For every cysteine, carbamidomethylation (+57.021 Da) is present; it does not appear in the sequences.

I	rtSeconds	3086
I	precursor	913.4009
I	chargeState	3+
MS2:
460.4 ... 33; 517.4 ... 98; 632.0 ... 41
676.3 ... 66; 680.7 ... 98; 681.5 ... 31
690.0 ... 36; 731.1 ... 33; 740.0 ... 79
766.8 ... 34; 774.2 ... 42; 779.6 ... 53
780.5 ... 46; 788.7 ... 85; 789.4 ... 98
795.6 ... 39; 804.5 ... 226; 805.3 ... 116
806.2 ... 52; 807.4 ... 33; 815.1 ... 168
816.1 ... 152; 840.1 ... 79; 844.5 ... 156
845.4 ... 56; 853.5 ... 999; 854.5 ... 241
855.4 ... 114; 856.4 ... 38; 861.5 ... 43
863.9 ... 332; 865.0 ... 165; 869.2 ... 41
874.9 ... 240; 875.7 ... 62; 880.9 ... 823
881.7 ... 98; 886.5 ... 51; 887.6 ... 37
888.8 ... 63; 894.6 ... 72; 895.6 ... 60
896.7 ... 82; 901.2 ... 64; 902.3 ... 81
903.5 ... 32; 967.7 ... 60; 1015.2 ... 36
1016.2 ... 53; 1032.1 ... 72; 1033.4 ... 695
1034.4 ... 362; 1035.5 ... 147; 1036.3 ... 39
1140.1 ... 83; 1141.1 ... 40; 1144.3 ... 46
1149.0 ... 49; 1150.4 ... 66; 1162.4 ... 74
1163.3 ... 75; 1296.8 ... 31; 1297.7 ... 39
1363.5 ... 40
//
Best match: SAALVEVHKS[Phospho]EESEEPMETDQNAK, leaning; alternatively S[Phospho]AALVEVHKSEESEEPMETDQNAK, doubtful; alternatively SAALVEVHKSEES[Phospho]EEPMETDQNAK, doubtful
Same sequence; the site is what is uncertain.
Protein: Heat shock 70 kDa protein 4 (Hspa4, Q61316)
Protein positions: 494-517
Measured neutral mass: 2737.181 Da
Annotated peaks for the first candidate: 460.4: y4; 517.4: y9++; 632.0: b12-H3PO4++; 676.3: y6; 680.7: b12++ or y12-H2O++; 690.0: y12++; 740.0: b14-H3PO4++; 788.7: b14++; 804.5: b15-H3PO4++; 844.5: b15-H2O++; 880.9: precursor-H3PO4+++; 902.3: y15++ or b16++; 967.7: b17++; 1032.1: b18++; 1033.4: y9; 1034.4: y9 M+1; 1140.1: b20++ or y19-H2O++; 1149.0: y19++; 1162.4: y10; 1296.8: b23++

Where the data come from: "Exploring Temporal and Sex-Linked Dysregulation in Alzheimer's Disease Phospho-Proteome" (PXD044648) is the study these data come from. The sample was taken from Mus musculus. The proteins underwent trypsin digestion. The fragmentation method was CID, and the measurements were made on LTQ Orbitrap Elite. Fragment masses are of low resolution, good to about 0.5 m/z.